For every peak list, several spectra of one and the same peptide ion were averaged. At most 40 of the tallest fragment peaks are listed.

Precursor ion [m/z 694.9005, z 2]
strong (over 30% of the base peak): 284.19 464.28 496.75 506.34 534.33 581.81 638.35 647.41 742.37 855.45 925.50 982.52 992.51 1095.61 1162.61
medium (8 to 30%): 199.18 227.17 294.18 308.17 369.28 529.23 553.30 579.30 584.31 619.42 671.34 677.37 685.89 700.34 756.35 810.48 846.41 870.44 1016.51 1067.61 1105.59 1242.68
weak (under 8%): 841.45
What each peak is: 294.18 y2+ +FK | 464.28 y4+ +GL | 579.30 y5+ +D | 742.37 y6+ +Y | 855.45 y7+ +L | 992.51 y8+ +H | 496.75 y8++ | 1105.59 y9+ +L | 553.30 y9++ | 1162.61 y10+ +G | 581.81 y10++ | 638.35 y11++ +I | 227.17 b2+ +LI | 284.19 b3+ +G | 534.33 b5+ +LH | 647.41 b6+ +L | 810.48 b7+ +Y | 925.50 b8+ +D | 982.52 b9+ +G | 1095.61 b10+ +L | 1242.68 b11+ +F | 199.18 a2+ | 506.34 a5+ | 619.42 a6+ | 1067.61 a10+ | 685.89 parent-H2O++ | 308.17 int GLH | 529.23 int HLYD
Sequence: LIGLHLYDGLFK, 0.99
Modifications: none | Chemical formula: C68H105N15O16 | Calculated monoisotopic mass: 1387.7864 Da | Share of listed intensity explained: 89% | Stretches of unproven order: none

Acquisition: The sample was obtained from Zea mays. The fragments were produced by CID.